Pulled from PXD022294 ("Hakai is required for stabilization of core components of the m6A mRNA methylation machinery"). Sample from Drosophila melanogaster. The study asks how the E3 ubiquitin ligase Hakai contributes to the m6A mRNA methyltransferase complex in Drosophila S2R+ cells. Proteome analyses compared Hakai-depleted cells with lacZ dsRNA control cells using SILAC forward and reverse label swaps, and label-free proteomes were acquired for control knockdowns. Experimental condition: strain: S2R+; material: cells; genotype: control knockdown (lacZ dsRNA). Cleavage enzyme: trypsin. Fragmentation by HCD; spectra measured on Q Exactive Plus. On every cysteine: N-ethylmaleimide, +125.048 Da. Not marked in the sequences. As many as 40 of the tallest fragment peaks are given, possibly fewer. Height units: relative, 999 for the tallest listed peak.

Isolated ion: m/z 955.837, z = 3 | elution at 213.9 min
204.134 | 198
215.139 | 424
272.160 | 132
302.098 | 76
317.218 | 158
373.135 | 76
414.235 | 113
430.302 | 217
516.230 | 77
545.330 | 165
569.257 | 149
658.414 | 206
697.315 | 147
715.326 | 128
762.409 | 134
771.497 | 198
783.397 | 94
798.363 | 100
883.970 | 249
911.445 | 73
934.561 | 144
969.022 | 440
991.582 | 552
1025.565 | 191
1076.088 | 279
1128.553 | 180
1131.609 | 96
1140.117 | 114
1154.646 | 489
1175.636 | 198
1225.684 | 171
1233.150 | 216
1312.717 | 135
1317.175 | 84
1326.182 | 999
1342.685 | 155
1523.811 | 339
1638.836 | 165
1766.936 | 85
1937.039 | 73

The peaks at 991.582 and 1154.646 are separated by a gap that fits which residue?
The residue matching the gap of 163.064 is tyrosine (Y), residue mass 163.063.

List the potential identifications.
TIGEDAQTIGIKDPNSAYGYLLDLLGK, probability 0.99

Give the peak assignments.
y2 204.13
y3 317.22
y4 430.30
y5 545.33
y6 658.41
y7 771.50
y8 934.56
y9 991.58
y10 1154.65
y11 1225.68
y12 1312.72
y14 1523.81
y14++ 762.41
y15 1638.84
y16 1766.94
y16++ 883.97
y18 1937.04
y18++ 969.02
y19++ 1025.57
y20++ 1076.09
y21++ 1140.12
y22++ 1175.64
y23++ 1233.15
y25++ 1326.18
b2 215.14
b3 272.16
b5 516.23
b7 715.33
b13 1342.69
y21-NH3++ 1131.61
y25-H2O++ 1317.18
b6-H2O 569.26
b7-H2O 697.32
b8-H2O 798.36
b9-H2O 911.45
int(GED) 302.10
int(GEDA) 373.14
int(AQTI) 414.24